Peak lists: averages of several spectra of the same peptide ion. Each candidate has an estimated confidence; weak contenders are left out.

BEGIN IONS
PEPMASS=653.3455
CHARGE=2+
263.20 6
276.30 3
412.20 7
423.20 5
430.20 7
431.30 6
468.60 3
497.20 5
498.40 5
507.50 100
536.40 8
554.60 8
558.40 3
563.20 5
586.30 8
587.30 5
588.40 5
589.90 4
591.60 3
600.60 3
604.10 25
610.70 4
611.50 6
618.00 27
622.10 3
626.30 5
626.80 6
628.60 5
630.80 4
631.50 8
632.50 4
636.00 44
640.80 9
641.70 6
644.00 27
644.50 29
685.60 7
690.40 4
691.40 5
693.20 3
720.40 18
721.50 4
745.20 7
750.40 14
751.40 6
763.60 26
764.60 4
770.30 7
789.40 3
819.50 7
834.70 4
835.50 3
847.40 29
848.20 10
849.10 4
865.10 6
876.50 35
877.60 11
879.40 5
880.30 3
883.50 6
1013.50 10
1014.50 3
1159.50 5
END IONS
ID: YEHGVAILFEK
ID confidence: high
Modified residues: none
Chemical formula: C62H92N14O17
Theoretical neutral mass: 1304.6765 Da
Cleavages seen: 7 of 10
Protein's organism: Schizosaccharomyces pombe
Fragment ions:
mz,ion
507.50,y9(2+)
876.50,y8
644.50,precursor-H2O(2+)
720.40,y6
877.60,y8 isotope
1013.50,y9
586.30,b5
536.40,y4
412.20,b3-H2O
430.20,b3
770.30,b7
819.50,y7
883.50,b8
423.20,y3
1159.50,b10
721.50,y6 isotope
1014.50,y9 isotope

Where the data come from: The sample originates from Schizosaccharomyces pombe. Fragmentation by CID. Low-resolution MS/MS; allow 0.5 m/z on fragment masses.